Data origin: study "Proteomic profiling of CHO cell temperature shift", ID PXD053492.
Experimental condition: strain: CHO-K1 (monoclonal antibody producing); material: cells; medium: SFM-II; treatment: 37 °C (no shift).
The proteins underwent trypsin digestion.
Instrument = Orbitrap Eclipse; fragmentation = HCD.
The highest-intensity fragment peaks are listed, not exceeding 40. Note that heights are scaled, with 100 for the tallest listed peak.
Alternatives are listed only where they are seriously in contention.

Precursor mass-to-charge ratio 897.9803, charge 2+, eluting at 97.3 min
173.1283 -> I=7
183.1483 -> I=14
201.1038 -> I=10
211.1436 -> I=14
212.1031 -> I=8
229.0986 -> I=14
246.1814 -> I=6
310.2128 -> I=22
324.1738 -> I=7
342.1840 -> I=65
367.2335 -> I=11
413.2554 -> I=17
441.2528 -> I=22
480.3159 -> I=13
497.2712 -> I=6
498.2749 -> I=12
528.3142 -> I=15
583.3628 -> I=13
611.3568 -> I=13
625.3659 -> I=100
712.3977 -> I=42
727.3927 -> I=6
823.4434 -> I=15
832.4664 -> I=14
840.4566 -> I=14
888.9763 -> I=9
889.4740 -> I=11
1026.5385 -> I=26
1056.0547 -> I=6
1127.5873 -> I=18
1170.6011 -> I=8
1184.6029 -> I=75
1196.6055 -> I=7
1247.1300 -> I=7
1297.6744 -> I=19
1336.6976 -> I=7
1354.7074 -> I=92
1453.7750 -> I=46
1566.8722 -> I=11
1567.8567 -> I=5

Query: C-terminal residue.
Lysine, K.

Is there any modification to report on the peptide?
No reportable modification.

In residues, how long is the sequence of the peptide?
Number of residues: 17.

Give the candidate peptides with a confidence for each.
MPIVGLGTWQSPPGQVK (99%)

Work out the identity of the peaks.
m/z 183.1483: int(PI-CO)
m/z 201.1038: a2
m/z 211.1436: int(PI)
m/z 229.0986: b2
m/z 246.1814: y2
m/z 310.2128: int(PIV)
m/z 324.1738: b3-H2O
m/z 342.1840: b3
m/z 367.2335: int(PIVG)
m/z 413.2554: a4
m/z 441.2528: b4
m/z 480.3159: int(PIVGL)
m/z 498.2749: b5
m/z 528.3142: y5
m/z 583.3628: a6
m/z 611.3568: b6
m/z 625.3659: y6
m/z 712.3977: y7
m/z 727.3927: y14^2
m/z 832.4664: y16^2
m/z 840.4566: y8
m/z 888.9763: prec-H2O^2
m/z 889.4740: prec-NH3^2
m/z 1026.5385: y9
m/z 1127.5873: y10
m/z 1170.6011: b11
m/z 1184.6029: y11
m/z 1297.6744: y12
m/z 1336.6976: y13-H2O
m/z 1354.7074: y13
m/z 1453.7750: y14
m/z 1566.8722: y15

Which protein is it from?
Aldose reductase-related protein 2 (AKR1B8, O08782), residues 13 to 29.

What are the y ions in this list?
y2, y5, y6, y7, y8, y9, y10, y11, y12, y13, y14, y15 and y16.